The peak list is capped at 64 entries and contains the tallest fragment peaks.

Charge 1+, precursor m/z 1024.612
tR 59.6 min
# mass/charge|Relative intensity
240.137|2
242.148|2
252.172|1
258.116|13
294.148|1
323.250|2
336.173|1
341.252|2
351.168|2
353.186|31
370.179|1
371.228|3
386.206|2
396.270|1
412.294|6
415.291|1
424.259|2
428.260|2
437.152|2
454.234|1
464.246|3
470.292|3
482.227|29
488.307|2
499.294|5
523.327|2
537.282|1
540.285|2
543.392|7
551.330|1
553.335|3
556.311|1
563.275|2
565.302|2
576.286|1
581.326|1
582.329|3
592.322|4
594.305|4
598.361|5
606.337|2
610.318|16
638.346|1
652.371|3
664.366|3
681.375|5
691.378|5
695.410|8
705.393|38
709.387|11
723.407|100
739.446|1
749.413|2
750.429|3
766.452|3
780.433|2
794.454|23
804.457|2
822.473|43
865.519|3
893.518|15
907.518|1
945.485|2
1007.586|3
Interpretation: (pyro)-QLQEKLVAL (almost certain)
Formula: C47H81N11O14
Calculated monoisotopic mass: 1023.5964 Da
Explained intensity: 72%
Bonds covered: 6 of 8
Neutral mass: 1023.605 Da
Matched peaks: 415.291 [y4+]; 543.392 [y5+]; 353.186 [b3+]; 482.227 [b4+]; 610.318 [b5+]; 723.407 [b6+]; 822.473 [b7+]; 893.518 [b8+]; 592.322 [b5-H2O+]; 705.393 [b6-H2O+]; 804.457 [b7-H2O+]; 454.234 [a4+]; 582.329 [a5+]; 695.410 [a6+]; 865.519 [a8+]; 1007.586 [prec-NH3+]; 242.148 [internal-LQ]; 341.252 [internal-KLV]; 371.228 [internal-EKL]; 386.206 [internal-QEK]; 412.294 [internal-KLVA]; 470.292 [internal-EKLV]; 499.294 [internal-LQEK]

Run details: Derived from Homo sapiens. Peptides analyzed as is, no protease digest. MS used: timsTOF SCP.